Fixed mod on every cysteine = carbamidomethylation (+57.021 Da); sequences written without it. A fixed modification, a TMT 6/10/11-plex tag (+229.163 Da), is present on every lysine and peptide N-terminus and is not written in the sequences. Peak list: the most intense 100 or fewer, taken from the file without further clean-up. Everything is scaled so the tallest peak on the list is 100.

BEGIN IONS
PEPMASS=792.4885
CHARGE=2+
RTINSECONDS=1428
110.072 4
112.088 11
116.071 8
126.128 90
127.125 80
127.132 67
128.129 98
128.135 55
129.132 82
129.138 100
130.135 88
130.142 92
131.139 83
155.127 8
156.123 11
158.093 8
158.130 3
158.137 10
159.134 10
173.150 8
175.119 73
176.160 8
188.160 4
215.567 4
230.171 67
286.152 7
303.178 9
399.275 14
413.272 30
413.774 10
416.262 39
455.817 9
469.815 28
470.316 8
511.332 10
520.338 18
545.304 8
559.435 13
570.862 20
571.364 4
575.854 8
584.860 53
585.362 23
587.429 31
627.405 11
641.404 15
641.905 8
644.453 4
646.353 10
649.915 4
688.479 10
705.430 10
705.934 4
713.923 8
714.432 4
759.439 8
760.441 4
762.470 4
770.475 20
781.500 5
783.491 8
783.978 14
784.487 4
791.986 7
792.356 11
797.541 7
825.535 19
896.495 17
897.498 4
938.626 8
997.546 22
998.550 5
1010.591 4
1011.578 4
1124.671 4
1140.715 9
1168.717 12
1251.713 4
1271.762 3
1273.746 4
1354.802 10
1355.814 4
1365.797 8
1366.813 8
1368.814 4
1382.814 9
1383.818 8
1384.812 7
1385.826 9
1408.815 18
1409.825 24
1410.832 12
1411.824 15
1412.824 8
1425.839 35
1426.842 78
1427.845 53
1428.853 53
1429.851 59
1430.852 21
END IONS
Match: KTHLTELQR - 0.99
PTMs: only the fixed ones
Formula: C64[13C]8H124N18[15N]2O19
Precursor error: +4.0 ppm
Matched intensity: 67%
Protein: 2-oxoglutarate dehydrogenase complex component E1 (Ogdh, Q60597)
Protein positions: 1000-1008
Organism: Mus musculus
Precursor neutral mass: 1582.962 Da
Order taken from the database: none
Fragment assignments: reporter at 129.138; reporter at 128.129; reporter at 130.142; reporter at 126.128; reporter at 130.135; reporter at 131.139; reporter at 129.132; reporter at 127.125; y1 at 175.119; tag ion at 230.171; reporter at 127.132; reporter at 128.135; b6++ at 584.860; y3 at 416.262; b1 at 587.429; b4++ at 469.815; b6++ isotope at 585.362; y8 at 997.546; b3 at 825.535; b5++ at 520.338; y7 at 896.495; b7++ at 641.404; parent-NH3++ at 783.978; a1 at 559.435; b6 at 1168.717; imm(R-NH3) at 112.088; b2 at 688.479; y5 at 646.353; b5-H2O++ at 511.332; b8++ at 705.430; y2 at 303.178; a6 at 1140.715; y1-NH3 at 158.093; b7++ isotope at 641.905; y4 at 545.304; b4 at 938.626; b4++ isotope at 470.316; y6 at 759.439; b6-H2O++ at 575.854; parent-H2O++ at 783.491; a3 at 797.541; y2-NH3 at 286.152; y8 isotope at 998.550; imm(H) at 110.072; y7 isotope at 897.498; y6 isotope at 760.441; b8++ isotope at 705.934

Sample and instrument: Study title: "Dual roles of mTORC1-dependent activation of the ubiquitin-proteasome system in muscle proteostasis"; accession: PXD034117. Biological source: Mus musculus. Experimental condition: material: skeletal muscle. Enzyme used for proteolysis: trypsin. For these measurements the instrument was Q Exactive HF.